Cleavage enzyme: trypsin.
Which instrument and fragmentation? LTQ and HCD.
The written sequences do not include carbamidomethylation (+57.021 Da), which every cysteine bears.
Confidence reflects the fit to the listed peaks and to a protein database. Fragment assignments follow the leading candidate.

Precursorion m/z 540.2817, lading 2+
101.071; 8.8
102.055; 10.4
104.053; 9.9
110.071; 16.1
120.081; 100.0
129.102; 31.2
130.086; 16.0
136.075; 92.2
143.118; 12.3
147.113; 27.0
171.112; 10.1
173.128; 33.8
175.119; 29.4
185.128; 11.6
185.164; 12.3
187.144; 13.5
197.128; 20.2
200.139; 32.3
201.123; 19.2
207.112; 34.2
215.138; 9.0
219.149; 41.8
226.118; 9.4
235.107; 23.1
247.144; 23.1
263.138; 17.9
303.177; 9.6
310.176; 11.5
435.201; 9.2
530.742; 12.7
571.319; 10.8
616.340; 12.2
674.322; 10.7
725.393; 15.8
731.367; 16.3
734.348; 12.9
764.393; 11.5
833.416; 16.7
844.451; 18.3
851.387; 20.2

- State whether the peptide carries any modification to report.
  No.

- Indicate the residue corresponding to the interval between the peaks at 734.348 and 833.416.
  Gap of 99.068 observed, consistent with residue mass 99.068 for valine (V).

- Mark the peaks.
  147.11: y1+ +K, 435.20: y3+ +CQ, 734.35: y6+ +DAL, 833.42: y7+ +V, 247.14: b2+ +VF, 129.10: y1-H2O+, 130.09: y1-NH3+, 219.15: a2+, 101.07: imm Q, 120.08: imm F

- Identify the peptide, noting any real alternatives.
  VFVDALCQK (confidence 0.85); alternatively YALDAEIQR with an M+1 precursor (confidence 0.10)
The fragments do not clearly separate these candidates.

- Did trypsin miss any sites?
  No.

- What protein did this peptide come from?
  Lysine-specific demethylase JMJ21 (JMJ21, Q9M9E8), residues 739 to 747; the same sequence is also encoded elsewhere (other genes: 1).